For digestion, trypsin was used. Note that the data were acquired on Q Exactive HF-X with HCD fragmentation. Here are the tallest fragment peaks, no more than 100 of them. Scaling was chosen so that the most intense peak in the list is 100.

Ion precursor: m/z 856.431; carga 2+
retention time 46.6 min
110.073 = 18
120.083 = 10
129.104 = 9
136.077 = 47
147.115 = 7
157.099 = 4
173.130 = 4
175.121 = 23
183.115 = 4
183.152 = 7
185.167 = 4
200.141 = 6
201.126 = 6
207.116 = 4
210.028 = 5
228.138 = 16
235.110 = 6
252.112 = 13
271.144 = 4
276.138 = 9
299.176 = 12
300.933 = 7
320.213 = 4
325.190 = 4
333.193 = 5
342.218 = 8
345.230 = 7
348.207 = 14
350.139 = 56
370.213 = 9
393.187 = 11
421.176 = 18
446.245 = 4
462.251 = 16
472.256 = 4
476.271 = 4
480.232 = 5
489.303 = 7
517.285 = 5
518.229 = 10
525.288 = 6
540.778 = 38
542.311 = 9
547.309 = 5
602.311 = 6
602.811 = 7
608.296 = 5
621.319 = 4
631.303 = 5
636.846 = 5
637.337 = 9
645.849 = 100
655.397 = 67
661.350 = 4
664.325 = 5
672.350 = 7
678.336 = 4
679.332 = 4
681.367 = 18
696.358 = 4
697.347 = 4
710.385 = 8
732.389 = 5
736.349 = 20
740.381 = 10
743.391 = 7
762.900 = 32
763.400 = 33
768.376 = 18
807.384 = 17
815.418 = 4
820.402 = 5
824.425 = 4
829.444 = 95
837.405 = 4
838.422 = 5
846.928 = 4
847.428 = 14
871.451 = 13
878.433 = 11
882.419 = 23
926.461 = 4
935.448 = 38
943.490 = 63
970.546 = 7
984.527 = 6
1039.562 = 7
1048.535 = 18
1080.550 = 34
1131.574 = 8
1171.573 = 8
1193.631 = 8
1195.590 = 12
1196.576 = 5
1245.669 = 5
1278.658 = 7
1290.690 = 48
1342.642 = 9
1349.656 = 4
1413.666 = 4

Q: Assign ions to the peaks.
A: 175.121 -> y1 +R; 333.193 -> y3 +GT; 480.232 -> y4 +M[Oxidation]; 608.296 -> y5 +Q; 679.332 -> y6 +A; 736.349 -> y7 +G; 807.384 -> y8 +A; 878.433 -> y9 +A; 935.448 -> y10 +G; 1048.535 -> y11 +L; 1342.642 -> y13 +FM[Oxidation]; 1413.666 -> y14 +A; 157.099 -> b2 +GV; 228.138 -> b3 +A; 299.176 -> b4 +A; 370.213 -> b5 +A; 517.285 -> b6 +F; 664.325 -> b7 +M[Oxidation]; 672.350 -> y7-CH4SO; 743.391 -> y8-CH4SO; 871.451 -> y10-CH4SO; 1131.574 -> y12-CH4SO; 129.104 -> a2; 200.141 -> a3; 342.218 -> a5; 824.425 -> precursor-CH4SO^2; 847.428 -> precursor-H2O^2; 120.083 -> imm F

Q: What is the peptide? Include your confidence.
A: GVAAAFM[Oxidation]LGAAGAQM[Oxidation]GTR (firm, 99%)

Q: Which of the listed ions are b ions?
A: b2, b3, b4, b5, b6 and b7.